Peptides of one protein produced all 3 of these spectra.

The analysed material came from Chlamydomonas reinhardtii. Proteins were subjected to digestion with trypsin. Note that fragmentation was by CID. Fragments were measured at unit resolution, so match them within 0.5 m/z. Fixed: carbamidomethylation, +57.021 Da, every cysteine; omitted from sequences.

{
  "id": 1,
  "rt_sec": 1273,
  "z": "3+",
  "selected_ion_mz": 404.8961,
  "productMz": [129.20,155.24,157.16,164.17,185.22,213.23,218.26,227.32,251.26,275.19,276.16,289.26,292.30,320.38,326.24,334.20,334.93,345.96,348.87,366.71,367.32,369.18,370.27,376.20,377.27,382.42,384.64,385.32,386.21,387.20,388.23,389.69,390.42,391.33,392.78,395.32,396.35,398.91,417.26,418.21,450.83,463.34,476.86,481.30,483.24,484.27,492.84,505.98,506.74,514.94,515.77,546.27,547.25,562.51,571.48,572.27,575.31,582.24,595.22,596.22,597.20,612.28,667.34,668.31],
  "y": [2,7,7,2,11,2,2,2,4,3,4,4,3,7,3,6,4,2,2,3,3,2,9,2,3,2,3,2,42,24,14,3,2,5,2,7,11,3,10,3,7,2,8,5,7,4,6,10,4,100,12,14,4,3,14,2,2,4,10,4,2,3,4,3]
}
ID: ALKPAWEQAAK
How sure: 99%
Ion assignments:
289.26 y3
417.26 y4
546.27 y5
514.94 y9^2+
571.48 y10^2+
185.22 b2
481.30 b5
667.34 b6
505.98 y9-18^2+
418.21 y4 13C
547.25 y5 13C

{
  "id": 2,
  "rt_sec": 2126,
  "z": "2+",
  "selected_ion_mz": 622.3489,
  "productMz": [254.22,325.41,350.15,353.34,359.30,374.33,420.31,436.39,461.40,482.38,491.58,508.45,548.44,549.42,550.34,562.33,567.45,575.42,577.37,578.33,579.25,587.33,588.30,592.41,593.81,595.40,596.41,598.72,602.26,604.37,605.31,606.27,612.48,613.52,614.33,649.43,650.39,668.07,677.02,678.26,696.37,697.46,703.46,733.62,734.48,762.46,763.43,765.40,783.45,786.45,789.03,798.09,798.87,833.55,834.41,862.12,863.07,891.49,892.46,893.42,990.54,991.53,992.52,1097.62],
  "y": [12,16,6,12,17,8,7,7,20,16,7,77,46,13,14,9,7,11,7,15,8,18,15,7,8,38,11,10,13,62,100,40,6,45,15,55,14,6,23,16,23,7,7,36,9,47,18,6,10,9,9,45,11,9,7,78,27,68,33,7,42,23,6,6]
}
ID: GPVVELTSSNLK
How sure: 99%
Ion assignments:
374.33 y3
461.40 y4
548.44 y5
649.43 y6
762.46 y7
891.49 y8
990.54 y9
593.81 y11^2+
254.22 b3
353.34 b4
482.38 b5
595.40 b6
696.37 b7
783.45 b8
1097.62 b11
577.37 b6-18
765.40 b8-18
567.45 a6
325.41 y6^2+ or a4
613.52 precursor-18^2+
549.42 y5 13C
596.41 b6 13C
650.39 y6 13C
697.46 b7 13C
763.43 y7 13C
892.46 y8 13C
991.53 y9 13C

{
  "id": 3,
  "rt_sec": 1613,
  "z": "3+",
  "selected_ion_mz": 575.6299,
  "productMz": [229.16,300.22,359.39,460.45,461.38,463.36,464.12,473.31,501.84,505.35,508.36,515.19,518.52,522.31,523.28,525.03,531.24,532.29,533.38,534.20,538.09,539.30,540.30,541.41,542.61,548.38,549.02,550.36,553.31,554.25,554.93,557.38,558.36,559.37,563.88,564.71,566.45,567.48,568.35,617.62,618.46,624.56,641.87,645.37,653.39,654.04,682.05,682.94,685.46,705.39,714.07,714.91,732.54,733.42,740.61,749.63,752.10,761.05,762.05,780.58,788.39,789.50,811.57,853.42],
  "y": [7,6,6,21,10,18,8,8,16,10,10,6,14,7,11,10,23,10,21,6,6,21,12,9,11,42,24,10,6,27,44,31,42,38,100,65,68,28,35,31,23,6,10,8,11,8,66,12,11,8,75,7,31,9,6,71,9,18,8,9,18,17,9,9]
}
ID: M[Oxidation]GGTGAVPLHGSLATPSR
How sure: 98%
Ion assignments:
531.24 y5
788.39 y8
463.36 y9^2+
568.35 y11^2+
617.62 y12^2+
653.39 y13^2+
682.05 y14^2+
761.05 y16^2+
473.31 b6-18
460.45 b10-18^2+ or y4
732.54 y15^2+ or b16^2+
532.29 y5 13C

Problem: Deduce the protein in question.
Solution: protein disulfide-isomerase (CHLRE_07g328150v5, A8IHI1).

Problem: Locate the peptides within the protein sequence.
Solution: GPVVELTSSNLK (30-41), ALKPAWEQAAK (64-74), MGGTGAVPLHGSLATPSR (409-426).

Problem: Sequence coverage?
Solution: 41 of its 453 residues (9%).